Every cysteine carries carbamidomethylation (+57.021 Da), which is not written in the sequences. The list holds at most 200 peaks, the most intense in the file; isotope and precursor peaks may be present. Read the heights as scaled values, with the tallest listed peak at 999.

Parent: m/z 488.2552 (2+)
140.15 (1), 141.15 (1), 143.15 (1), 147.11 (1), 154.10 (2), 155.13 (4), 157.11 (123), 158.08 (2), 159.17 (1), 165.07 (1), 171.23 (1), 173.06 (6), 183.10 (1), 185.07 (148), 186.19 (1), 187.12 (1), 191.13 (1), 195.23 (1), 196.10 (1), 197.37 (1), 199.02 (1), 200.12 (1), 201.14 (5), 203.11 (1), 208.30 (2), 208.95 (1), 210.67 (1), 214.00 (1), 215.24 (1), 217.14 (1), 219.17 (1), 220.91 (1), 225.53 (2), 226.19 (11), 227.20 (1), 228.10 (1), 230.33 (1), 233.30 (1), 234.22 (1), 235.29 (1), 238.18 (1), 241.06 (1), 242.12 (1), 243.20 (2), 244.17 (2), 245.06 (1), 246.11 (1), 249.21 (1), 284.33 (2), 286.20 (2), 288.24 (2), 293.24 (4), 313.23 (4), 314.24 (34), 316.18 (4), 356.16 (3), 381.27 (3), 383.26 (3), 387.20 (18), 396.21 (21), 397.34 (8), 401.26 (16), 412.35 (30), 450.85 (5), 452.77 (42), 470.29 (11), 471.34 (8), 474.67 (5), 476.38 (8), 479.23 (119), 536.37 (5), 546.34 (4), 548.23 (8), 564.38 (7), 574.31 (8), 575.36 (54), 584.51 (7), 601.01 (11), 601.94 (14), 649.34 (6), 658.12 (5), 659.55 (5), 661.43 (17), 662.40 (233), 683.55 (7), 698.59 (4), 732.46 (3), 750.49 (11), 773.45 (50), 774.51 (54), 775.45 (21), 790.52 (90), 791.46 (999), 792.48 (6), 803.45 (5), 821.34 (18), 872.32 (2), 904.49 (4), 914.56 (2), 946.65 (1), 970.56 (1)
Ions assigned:
- 412.35: y3 +WAK[Label:13C(6)15N(2)]
- 575.36: y4 +Y
- 662.40: y5 +S
- 791.46: y6 +E
- 396.21: y6^2
- 452.77: y7^2 +I
- 185.07: b2 +AI
- 314.24: b3 +E
- 773.45: y6-H2O
- 774.51: y6-NH3
- 157.11: a2
- 479.23: parent-H2O^2
- 775.45: y6-NH3 iso1
- 792.48: y6 iso1
Peptide call: AIESYWAK[Label:13C(6)15N(2)]
Confidence: 99%
Mods: a heavy SILAC label on K8 | Intensity explained: 83% | Backbone bonds with an ion: 5 of 7 | From protein: 5-methyltetrahydropteroyltriglutamate--homocysteine methyltransferase (metE, A6QE38) | Observed mass: 974.496 Da | Order not fixed by the main ion series: W6-K8

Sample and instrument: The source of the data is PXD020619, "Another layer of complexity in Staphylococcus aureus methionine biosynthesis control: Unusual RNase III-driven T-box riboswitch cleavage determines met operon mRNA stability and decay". The analysed material came from Staphylococcus aureus subsp. aureus str. Newman. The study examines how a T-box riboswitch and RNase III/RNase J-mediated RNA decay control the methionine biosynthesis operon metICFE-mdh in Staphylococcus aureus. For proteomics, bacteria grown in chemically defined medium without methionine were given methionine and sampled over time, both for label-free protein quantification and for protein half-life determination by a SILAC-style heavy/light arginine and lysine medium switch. Sample conditions: strain: Newman; material: cells; medium: chemically defined medium without methionine; treatment: methionine addition after methionine deprivation; dose: 10 mM methionine. The enzyme used for digestion was trypsin. Expect fragment mass errors of up to 0.5 m/z.